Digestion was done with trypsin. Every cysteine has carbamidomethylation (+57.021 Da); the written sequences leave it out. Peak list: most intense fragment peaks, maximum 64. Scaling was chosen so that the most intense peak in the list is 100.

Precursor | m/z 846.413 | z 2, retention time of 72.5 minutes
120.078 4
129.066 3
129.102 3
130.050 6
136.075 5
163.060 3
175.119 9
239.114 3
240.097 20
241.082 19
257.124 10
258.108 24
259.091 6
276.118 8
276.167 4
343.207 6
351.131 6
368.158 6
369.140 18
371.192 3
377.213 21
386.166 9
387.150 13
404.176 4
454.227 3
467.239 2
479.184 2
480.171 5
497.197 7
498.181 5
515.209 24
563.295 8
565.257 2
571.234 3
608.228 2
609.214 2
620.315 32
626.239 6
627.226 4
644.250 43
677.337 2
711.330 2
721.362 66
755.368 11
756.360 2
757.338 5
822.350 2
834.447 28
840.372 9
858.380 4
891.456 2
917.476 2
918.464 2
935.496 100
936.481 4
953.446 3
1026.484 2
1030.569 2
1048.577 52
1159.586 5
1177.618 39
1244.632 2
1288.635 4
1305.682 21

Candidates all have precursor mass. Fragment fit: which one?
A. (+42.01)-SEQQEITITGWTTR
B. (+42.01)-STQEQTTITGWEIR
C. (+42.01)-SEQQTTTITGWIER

A, i.e. (+42.01)-SEQQEITITGWTTR.

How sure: almost certain, 99%
Fragment annotation: 130.050 b1+ | 175.119 y1+ | 240.097 int EQ-H2O | 241.082 b2-H2O+ | 257.124 int QQ | 258.108 int EQ | 259.091 b2+ | 276.167 y2+ | 368.158 int EQQ-H2O | 369.140 b3-H2O+ | 371.192 int QEI | 377.213 y3+ | 386.166 int EQQ | 387.150 b3+ | 497.197 b4-H2O+ | 498.181 b4-NH3+ | 515.209 b4+ | 563.295 y4+ | 620.315 y5+ | 626.239 b5-H2O+ | 627.226 b5-NH3+ | 644.250 b5+ | 721.362 y6+ | 757.338 b6+ | 834.447 y7+ | 840.372 b7-H2O+ | 858.380 b7+ | 917.476 y8-H2O+ | 918.464 y8-NH3+ | 935.496 y8+ | 953.446 b8-H2O+ | 1030.569 y9-H2O+ | 1048.577 y9+ | 1177.618 y10+ | 1305.682 y11+